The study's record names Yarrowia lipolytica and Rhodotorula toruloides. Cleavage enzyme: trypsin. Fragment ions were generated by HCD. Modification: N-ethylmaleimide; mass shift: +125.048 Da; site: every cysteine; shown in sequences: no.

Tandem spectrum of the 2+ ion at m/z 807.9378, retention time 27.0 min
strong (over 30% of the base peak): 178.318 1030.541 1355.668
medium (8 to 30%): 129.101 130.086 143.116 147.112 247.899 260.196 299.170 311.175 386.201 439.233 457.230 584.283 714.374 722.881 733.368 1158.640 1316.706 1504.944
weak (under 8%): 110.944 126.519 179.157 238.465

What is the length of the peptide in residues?
Residue count: 15.

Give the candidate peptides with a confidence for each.
AVQSAKPTVTQEDIK
Estimated confidence: 99%

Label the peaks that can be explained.
- y1 +K, 147.112
- y2 +I, 260.196
- y6, 733.368
- y9 +PTV, 1030.541
- y10 +K, 1158.640
- y12 +SA, 1316.706
- y13++ +Q, 722.881
- b3 +AVQ, 299.170
- b4 +S, 386.201
- b13, 1355.668
- y1-H2O, 129.101
- y1-NH3, 130.086
- y13-NH3++, 714.374
- b5-H2O, 439.233
- a2, 143.116

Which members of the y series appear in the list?
y1, y2, y6, y9, y10, y12 and y13.

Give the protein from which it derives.
vesicle-fusing ATPase (Rt10032_c07g3090, A0A511KFC3, Rhodotorula toruloides), residues 416 to 430 (shared; other genes: 3).

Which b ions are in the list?
b3, b4 and b13.